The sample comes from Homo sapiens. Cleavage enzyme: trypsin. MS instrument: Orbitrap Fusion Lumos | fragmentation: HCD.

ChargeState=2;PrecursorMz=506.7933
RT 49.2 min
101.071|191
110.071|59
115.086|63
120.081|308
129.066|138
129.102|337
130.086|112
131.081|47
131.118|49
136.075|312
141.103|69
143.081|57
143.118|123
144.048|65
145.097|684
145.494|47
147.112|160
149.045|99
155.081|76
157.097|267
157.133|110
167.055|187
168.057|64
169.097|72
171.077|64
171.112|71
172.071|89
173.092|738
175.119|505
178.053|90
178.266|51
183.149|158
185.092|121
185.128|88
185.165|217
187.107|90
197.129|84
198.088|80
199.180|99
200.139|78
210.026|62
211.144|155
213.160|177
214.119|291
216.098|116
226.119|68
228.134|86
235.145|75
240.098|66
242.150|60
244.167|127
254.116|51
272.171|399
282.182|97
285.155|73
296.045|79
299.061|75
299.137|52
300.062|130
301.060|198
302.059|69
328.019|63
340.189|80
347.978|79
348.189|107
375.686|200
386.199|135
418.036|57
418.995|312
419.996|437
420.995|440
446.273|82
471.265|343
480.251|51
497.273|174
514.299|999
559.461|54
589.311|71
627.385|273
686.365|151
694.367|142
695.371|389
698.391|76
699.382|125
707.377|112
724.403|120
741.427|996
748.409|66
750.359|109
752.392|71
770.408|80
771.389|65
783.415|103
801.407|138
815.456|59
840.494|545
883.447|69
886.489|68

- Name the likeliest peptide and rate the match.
  TAVNLPLER
ID confidence: 99%

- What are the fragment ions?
  a2 at 145.10; b2-H2O at 155.08; b2 at 173.09; y1 at 175.12; a3 at 244.17; int AVN at 285.16; int PLE at 340.19; b4 at 386.20; y4-NH3 at 497.27; y4 at 514.30; y5 at 627.39; y6-NH3 at 724.40; y6 at 741.43; y7 at 840.49

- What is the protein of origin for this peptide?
  M-phase inducer phosphatase 2 (CDC25B, P30305), residues 453 to 461.

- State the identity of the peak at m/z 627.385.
  The m/z 627.385 peak is y5, meaning the last 5 residues (LPLER), charge 1+.

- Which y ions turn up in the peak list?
  y1, y4, y5, y6 and y7.

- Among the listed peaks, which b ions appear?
  b2 and b4.